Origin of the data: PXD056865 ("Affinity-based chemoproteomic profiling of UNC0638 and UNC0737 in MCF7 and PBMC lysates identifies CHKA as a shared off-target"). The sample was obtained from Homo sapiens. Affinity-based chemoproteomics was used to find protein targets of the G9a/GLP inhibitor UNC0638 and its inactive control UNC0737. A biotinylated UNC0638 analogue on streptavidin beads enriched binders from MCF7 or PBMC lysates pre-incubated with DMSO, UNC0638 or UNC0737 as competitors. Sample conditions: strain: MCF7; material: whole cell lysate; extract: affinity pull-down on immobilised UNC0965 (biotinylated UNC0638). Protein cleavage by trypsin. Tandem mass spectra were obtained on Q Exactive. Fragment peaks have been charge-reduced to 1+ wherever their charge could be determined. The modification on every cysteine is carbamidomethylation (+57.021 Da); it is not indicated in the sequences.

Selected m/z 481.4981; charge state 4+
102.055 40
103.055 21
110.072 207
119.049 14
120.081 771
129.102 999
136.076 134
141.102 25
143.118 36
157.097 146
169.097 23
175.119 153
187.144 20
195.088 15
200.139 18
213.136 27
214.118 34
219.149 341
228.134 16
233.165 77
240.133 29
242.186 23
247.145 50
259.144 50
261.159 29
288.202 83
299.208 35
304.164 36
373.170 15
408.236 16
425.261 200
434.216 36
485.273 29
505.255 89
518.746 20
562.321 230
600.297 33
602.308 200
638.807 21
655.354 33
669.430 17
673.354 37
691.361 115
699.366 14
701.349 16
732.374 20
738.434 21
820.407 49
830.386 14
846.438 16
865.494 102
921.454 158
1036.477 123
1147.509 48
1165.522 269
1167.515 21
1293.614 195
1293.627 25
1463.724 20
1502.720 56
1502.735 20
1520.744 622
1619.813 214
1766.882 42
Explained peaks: 175.119 -> y1, 288.202 -> y2, 425.261 -> y3, 213.136 -> y3++, 562.321 -> y4, 691.361 -> y5, 820.407 -> y6, 921.454 -> y7, 1036.477 -> y8, 518.746 -> y8++, 1165.522 -> y9, 1293.614 -> y10, 1463.724 -> y12, 1520.744 -> y13, 1619.813 -> y14, 1766.882 -> y15, 157.097 -> b1, 304.164 -> b2, 408.236 -> y3-NH3, 673.354 -> y5-H2O, 1147.509 -> y9-H2O, 1502.735 -> y13-H2O, 129.102 -> a1, 214.118 -> internal-VGG, 219.149 -> internal-FV-CO, 228.134 -> internal-GGI, 242.186 -> internal-IK, 247.145 -> internal-FV, 299.208 -> internal-GIK, 373.170 -> internal-KED, 102.055 -> immonium E, 110.072 -> immonium H, 120.081 -> immonium F
Possible sequences:
1. (+43.01)-IFVGGIKEDTEEHHLR: moderate
2. (+43.01)-LFVGGIKEDTEEHHLR: very weak